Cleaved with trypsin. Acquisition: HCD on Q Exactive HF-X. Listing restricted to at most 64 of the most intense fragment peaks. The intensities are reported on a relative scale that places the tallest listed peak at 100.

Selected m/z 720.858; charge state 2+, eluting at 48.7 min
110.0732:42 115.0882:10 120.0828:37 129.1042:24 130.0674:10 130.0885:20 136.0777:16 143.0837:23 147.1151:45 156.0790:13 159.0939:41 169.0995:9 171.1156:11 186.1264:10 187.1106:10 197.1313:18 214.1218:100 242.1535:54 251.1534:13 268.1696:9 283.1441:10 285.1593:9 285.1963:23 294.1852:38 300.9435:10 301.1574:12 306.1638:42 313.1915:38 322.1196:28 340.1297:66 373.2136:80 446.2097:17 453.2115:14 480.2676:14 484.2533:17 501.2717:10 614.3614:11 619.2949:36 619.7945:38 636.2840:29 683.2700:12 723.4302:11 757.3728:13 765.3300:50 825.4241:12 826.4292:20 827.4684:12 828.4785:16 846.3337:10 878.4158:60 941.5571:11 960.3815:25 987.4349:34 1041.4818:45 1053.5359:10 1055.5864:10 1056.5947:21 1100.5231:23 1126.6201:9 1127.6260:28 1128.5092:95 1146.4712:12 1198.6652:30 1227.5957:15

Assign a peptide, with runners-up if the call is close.
GGVVSYLETNDMR
Posterior probability: 99%
Other possibilities: none close

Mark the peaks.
[(136.0777, "Imm-Y"), (186.1264, "a3"), (214.1218, "b3"), (285.1963, "a4"), (306.1638, "y2"), (313.1915, "b4"), (636.2840, "y5"), (765.3300, "y6"), (878.4158, "y7"), (1041.4818, "y8"), (1128.5092, "y9"), (1227.5957, "y10")]
Looks chimeric with: SDHLDDYNWFK, 2+, precursor 720.32. Ions: y1 147.1151, y2 294.1852, b3 340.1297, y3 480.2676, b6 683.2700, y5 757.3728, b7 846.3337, b8 960.3815, y7 987.4349, y8 1100.5231, b9 1146.4712